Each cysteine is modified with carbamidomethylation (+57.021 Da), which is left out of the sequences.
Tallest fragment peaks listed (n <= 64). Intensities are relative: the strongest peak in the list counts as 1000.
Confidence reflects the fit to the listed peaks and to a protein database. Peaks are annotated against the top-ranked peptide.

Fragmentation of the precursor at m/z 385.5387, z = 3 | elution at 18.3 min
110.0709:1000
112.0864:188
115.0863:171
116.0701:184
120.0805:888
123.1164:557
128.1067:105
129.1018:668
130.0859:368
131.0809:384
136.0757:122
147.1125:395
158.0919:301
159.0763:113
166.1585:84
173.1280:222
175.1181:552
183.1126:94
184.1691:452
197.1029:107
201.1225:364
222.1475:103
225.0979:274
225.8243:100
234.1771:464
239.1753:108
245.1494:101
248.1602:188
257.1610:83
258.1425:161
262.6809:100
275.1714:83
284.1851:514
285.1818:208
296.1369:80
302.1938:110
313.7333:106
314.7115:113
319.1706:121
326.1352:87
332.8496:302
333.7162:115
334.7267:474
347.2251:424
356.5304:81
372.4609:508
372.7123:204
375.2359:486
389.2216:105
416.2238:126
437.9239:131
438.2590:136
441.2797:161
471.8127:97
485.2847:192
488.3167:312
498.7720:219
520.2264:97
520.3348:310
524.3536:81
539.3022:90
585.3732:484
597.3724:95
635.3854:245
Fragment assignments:
y(1) +R	175.12
y(3) +SL	375.24
y(4) +I	488.32
y(5) +F	635.39
y(8)^2+ +HSH	498.77
y(8)^3+	332.85
y(9)^3+ +A	356.53
b(2) +SA	159.08
b(3) +H	296.14
b(5) +SH	520.23
y(1)-NH3	158.09
a(2)	131.08
imm. H	110.07
imm. R-NH3	112.09
imm. F	120.08
Interpretation: SAHSHFISLR
Estimated probability: 99%
Modifications: none
Elemental formula: C51H79N17O14
Precursor mass error: -4.3 ppm
Taxon: Homo sapiens
Cleavage: one end was not made by the enzyme

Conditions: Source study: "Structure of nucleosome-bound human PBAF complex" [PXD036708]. Sample source (organism): Homo sapiens. The sample: strain: Expi293F; material: purified recombinant PBAF complex bound to acetylated nucleosome; treatment: DSS cross-linking with ADP-BeF3. Peptides were generated by digestion with trypsin. MS instrument: Q Exactive | fragmentation: HCD.